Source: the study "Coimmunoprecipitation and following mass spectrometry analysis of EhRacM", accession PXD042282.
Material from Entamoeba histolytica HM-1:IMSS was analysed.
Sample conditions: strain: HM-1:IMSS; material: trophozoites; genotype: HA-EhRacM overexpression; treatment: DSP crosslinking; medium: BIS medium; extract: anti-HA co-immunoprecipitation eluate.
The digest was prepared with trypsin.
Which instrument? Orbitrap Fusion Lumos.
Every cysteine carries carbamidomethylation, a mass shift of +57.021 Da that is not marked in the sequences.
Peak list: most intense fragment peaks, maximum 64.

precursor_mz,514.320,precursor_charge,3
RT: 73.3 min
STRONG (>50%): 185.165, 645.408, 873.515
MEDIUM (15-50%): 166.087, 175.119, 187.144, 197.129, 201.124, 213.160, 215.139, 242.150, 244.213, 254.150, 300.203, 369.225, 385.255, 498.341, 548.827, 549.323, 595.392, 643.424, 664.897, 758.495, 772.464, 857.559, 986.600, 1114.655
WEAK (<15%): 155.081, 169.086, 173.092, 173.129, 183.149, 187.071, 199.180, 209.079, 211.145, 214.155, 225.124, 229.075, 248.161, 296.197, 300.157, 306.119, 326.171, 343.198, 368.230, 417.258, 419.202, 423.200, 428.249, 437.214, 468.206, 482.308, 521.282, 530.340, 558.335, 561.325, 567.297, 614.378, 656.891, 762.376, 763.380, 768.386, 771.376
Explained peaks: 185.17 (a2) | 873.52 (y7) | 986.60 (y8) | 549.32 (y9-NH3++) | 175.12 (y1) | 213.16 (b2) | 772.46 (y6) | 1114.66 (y9) | 643.42 (y5) | 664.90 (y11++) | 548.83 (y9-H2O++) | 530.34 (y4) | 343.20 (internal-TLQ) | 296.20 (b3-H2O) | 417.26 (y3) | 614.38 (y10++)
Hits:
1) IVTLQLTELLNKR - 0.99
Formula: C69H125N19O20
Explained intensity: 38%
Bonds covered: 10 of 12
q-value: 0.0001
Protein's organism: Entamoeba histolytica
Precursor neutral mass: 1539.938 Da
Order not fixed by the main ion series: I1-V2, N11-K12